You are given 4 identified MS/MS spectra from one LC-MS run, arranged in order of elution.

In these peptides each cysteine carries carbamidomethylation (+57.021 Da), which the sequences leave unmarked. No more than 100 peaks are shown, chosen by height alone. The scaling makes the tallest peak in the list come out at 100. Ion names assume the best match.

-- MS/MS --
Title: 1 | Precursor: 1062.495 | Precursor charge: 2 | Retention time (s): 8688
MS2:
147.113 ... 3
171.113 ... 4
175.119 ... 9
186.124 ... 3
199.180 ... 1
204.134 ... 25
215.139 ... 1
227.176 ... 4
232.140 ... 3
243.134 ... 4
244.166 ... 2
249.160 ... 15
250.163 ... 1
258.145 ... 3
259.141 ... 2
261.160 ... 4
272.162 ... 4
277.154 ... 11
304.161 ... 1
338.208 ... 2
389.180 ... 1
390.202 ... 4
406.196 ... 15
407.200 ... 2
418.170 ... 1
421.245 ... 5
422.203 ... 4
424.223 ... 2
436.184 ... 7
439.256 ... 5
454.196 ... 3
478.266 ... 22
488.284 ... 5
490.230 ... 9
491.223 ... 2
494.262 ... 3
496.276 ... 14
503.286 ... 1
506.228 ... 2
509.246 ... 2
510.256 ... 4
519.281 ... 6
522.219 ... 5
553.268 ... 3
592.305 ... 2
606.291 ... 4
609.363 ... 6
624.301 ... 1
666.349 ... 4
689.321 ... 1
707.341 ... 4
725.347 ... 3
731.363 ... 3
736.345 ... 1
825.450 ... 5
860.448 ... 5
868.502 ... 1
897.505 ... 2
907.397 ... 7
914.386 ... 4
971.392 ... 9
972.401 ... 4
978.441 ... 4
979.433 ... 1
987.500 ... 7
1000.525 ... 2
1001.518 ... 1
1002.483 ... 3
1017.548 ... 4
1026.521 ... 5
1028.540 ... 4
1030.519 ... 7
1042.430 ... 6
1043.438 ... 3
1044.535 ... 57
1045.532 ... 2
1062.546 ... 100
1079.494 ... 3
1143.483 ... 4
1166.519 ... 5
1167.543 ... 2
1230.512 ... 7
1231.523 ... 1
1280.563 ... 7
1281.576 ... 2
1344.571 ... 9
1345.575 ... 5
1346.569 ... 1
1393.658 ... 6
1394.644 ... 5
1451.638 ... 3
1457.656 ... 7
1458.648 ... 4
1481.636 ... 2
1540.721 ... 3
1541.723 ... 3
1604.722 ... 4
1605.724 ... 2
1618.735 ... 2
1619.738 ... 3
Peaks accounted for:
- 175.12: y1
- 232.14: y2
- 249.16: a2
- 250.16: a2 13C
- 259.14: b2-H2O
- 277.15: b2
- 390.20: int. ELF
- 406.20: b3
- 407.20: b3 13C
- 488.28: int. LFLN
- 503.29: int. IELF
- 509.25: y5
- 519.28: b4
- 666.35: b5
- 907.40: y11-CH4SO
- 914.39: y10
- 971.39: y11
- 972.40: y11 13C
- 978.44: y12-CH4SO
- 1042.43: y12
- 1043.44: y12 13C
- 1143.48: y13
- 1166.52: y14-CH4SO
- 1230.51: y14
- 1231.52: y14 13C
- 1280.56: y15-CH4SO
- 1281.58: y15-CH4SO 13C
- 1344.57: y15
- 1345.58: y15 13C
- 1346.57: y15 13C2
- 1393.66: b14-NH3
- 1457.66: y16
- 1458.65: y16 13C
- 1540.72: y17-CH4SO
- 1541.72: y17-CH4SO 13C
- 1604.72: y17
- 1605.72: y17 13C
Assignment: YIELFLNSTAGGGSGM(+15.99)GGYGR with an M+1 precursor
Probability: 99%
Intensity explained: 32%

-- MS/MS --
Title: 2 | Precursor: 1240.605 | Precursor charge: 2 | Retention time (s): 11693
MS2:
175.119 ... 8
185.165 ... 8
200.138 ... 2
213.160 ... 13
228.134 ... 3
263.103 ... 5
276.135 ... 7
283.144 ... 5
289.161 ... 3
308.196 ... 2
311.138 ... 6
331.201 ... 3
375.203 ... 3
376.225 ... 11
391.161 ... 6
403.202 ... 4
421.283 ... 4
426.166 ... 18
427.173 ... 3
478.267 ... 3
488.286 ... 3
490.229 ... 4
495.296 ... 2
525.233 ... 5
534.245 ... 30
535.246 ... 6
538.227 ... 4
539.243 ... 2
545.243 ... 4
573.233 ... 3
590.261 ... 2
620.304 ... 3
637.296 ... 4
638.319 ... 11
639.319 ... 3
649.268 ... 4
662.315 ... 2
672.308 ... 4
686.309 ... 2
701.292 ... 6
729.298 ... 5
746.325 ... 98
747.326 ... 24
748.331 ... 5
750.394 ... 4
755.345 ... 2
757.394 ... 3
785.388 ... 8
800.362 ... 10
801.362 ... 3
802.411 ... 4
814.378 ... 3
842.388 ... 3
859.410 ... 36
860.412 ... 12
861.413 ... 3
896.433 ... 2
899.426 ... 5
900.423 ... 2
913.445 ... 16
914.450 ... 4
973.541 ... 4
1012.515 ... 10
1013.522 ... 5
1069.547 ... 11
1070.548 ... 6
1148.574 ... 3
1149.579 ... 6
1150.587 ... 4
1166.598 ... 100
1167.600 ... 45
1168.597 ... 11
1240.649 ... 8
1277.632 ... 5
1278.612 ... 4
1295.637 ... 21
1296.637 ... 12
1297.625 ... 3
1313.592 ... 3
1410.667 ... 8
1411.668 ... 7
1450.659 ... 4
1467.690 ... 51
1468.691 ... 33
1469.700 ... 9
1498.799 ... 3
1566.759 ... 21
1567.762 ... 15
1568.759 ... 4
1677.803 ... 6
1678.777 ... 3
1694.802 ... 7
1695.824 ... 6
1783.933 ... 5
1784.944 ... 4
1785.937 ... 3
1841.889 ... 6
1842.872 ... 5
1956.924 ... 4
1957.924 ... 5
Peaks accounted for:
- 175.12: y1
- 185.17: a2
- 200.14: int. QV-CO
- 213.16: b2
- 228.13: int. QV
- 263.10: int. FD
- 276.14: int. FQ
- 283.14: int. YF-CO
- 289.16: y2
- 308.20: int. PPI
- 311.14: int. YF
- 375.20: int. FQV
- 376.23: b3
- 391.16: int. DFQ
- 403.20: y3
- 421.28: int. PPIL
- 426.17: int. YFD
- 427.17: int. YFD 13C
- 490.23: int. DFQV
- 525.23: int. VYFD
- 534.25: y4
- 535.25: y4 13C
- 538.23: int. FDFQ
- 573.23: int. YFDF
- 620.30: b5-H2O
- 638.32: b5
- 639.32: b5 13C
- 649.27: y5
- 729.30: y6-NH3
- 746.33: y6
- 747.33: y6 13C
- 748.33: y6 13C2
- 757.39: a6
- 785.39: b6
- 842.39: y7-NH3
- 859.41: y7
- 860.41: y7 13C
- 861.41: y7 13C2
- 913.45: b7
- 914.45: b7 13C
- 1012.52: b8
- 1013.52: b8 13C
- 1149.58: y10-NH3
- 1150.59: y10-NH3 13C
- 1166.60: y10
- 1167.60: y10 13C
- 1168.60: y10 13C2
- 1277.63: y11-H2O
- 1278.61: y11-NH3
- 1295.64: y11
- 1296.64: y11 13C
- 1410.67: b12
- 1411.67: b12 13C
- 1450.66: y13-NH3
- 1467.69: y13
- 1468.69: y13 13C
- 1469.70: y13 13C2
- 1566.76: y14
- 1567.76: y14 13C
- 1568.76: y14 13C2
- 1677.80: y15-NH3
- 1841.89: y16
- 1956.92: y17
- 1957.92: y17 13C
Assignment: IVYFDFQVGDEPPILPDMNNR with an M+1 precursor
Probability: 99%
Intensity explained: 84%

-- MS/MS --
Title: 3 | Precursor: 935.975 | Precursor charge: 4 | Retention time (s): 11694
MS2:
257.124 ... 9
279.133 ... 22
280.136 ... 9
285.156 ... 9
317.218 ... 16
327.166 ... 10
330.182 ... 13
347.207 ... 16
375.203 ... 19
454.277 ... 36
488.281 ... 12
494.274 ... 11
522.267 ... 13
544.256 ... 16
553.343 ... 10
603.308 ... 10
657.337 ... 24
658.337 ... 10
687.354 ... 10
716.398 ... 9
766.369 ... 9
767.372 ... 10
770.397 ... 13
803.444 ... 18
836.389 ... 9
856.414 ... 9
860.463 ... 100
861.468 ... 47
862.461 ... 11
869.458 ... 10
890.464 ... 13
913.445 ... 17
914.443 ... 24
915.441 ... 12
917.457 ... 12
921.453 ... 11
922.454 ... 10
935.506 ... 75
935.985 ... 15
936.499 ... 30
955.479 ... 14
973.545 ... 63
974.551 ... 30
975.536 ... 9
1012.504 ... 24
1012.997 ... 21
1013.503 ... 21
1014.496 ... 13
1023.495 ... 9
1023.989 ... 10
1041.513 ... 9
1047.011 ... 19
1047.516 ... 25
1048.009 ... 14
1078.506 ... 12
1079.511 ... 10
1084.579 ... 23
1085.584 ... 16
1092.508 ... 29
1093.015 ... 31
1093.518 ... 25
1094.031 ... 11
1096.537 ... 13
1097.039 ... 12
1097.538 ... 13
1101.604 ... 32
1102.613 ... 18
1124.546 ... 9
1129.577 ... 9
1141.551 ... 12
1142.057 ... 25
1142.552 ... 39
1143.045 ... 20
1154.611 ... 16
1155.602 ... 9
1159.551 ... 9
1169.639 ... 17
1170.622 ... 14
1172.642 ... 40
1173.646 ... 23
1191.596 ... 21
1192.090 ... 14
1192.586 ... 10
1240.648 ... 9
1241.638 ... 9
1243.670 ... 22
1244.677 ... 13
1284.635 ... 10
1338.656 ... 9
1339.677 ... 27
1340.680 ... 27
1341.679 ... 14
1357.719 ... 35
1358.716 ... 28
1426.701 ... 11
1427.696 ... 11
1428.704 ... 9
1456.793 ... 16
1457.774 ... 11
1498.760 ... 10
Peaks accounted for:
- 257.12: int. NAA
- 285.16: int. VNA
- 317.22: y3
- 347.21: a4
- 375.20: b4
- 454.28: y4
- 494.27: a5
- 522.27: b5
- 553.34: y5
- 716.40: y6
- 803.44: y7
- 856.41: b23^3
- 860.46: y8
- 861.47: y8 13C
- 869.46: b8
- 890.46: b16^2
- 973.55: y9
- 974.55: y9 13C
- 1012.50: b18^2
- 1013.00: b18^2 13C
- 1013.50: b18^2 13C2
- 1084.58: y10-NH3
- 1085.58: y10-NH3 13C
- 1092.51: b19^2
- 1093.02: b19^2 13C
- 1093.52: b19^2 13C2
- 1101.60: y10
- 1102.61: y10 13C
- 1141.55: b31^3
- 1142.06: b20^2
- 1142.55: b20^2 13C
- 1143.05: b20^2 13C2
- 1154.61: b11
- 1172.64: y11
- 1173.65: y11 13C
- 1191.60: b21^2
- 1192.09: b21^2 13C
- 1192.59: b21^2 13C2
- 1243.67: y12
- 1244.68: y12 13C
- 1284.64: y23-NH3^2
- 1340.68: y13-NH3
- 1341.68: y13-NH3 13C
- 1357.72: y13
- 1358.72: y13 13C
- 1426.70: y26-H2O^2
- 1456.79: y14
Assignment: GVAFFPLHIGDHVFIEEDCVVNAAQIGSYVHIGK with an M+2 precursor
Probability: 99%
Intensity explained: 59%

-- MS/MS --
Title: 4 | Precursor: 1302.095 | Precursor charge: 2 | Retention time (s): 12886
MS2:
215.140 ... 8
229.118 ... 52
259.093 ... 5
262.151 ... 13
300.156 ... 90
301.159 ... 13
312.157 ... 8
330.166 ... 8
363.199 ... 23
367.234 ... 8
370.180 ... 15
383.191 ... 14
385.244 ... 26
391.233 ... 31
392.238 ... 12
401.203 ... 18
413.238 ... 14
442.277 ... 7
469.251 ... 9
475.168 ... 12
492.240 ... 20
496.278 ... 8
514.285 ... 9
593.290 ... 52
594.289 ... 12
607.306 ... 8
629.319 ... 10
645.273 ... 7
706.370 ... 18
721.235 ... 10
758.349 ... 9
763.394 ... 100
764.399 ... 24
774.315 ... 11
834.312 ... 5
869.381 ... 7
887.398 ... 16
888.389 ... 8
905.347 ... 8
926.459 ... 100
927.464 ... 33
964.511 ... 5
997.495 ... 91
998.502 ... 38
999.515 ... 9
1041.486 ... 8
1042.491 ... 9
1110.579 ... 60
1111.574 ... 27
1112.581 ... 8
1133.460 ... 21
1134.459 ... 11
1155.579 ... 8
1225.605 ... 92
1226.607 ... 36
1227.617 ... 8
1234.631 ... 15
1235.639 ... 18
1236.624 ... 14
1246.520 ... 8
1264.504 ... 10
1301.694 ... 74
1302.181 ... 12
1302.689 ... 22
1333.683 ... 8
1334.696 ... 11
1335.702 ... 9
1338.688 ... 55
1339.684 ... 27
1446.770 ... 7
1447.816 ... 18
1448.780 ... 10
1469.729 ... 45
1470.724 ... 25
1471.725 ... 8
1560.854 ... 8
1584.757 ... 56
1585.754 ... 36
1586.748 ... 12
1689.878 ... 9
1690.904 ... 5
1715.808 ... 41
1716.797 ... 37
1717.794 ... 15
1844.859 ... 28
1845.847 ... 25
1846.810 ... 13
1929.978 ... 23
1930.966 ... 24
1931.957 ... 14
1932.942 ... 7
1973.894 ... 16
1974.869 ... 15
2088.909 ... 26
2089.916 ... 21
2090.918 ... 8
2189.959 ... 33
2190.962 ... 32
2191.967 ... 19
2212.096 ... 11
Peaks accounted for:
- 215.14: int. IT
- 229.12: b2
- 259.09: int. EE
- 262.15: y2
- 300.16: b3
- 301.16: b3 13C
- 312.16: int. ITD-H2O
- 330.17: int. ITD
- 363.20: y3
- 385.24: a4
- 401.20: int. DAIT
- 413.24: b4
- 475.17: int. TDEE
- 492.24: y4
- 496.28: b5-H2O
- 514.29: b5
- 593.29: y5
- 594.29: y5 13C
- 629.32: b6
- 706.37: y6
- 758.35: b7
- 763.39: y7
- 764.40: y7 13C
- 869.38: b8-H2O
- 887.40: b8
- 926.46: y8
- 927.46: y8 13C
- 997.50: y9
- 998.50: y9 13C
- 1110.58: y10
- 1111.57: y10 13C
- 1112.58: y10 13C2
- 1133.46: b10
- 1134.46: b10 13C
- 1225.61: y11
- 1226.61: y11 13C
- 1227.62: y11 13C2
- 1264.50: b11
- 1338.69: y12
- 1339.68: y12 13C
- 1469.73: y13
- 1470.72: y13 13C
- 1471.73: y13 13C2
- 1584.76: y14
- 1585.75: y14 13C
- 1586.75: y14 13C2
- 1715.81: y15
- 1716.80: y15 13C
- 1717.79: y15 13C2
- 1844.86: y16
- 1845.85: y16 13C
- 1973.89: y17
- 2088.91: y18
- 2089.92: y18 13C
- 2090.92: y18 13C2
- 2189.96: y19
- 2190.96: y19 13C
- 2191.97: y19 13C2
Assignment: LDAITDEEMDMLDLAYGLTETSR with an M+1 precursor
Probability: 99%
Intensity explained: 75%

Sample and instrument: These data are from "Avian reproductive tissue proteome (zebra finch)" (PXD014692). The sample was obtained from Taeniopygia guttata. Recorded for this sample: run type: fraction series; extract: RIPA buffer protein extract, SDS-PAGE in-gel tryptic digest. Cleaved with trypsin. Instrument: Q Exactive; fragmentation: HCD.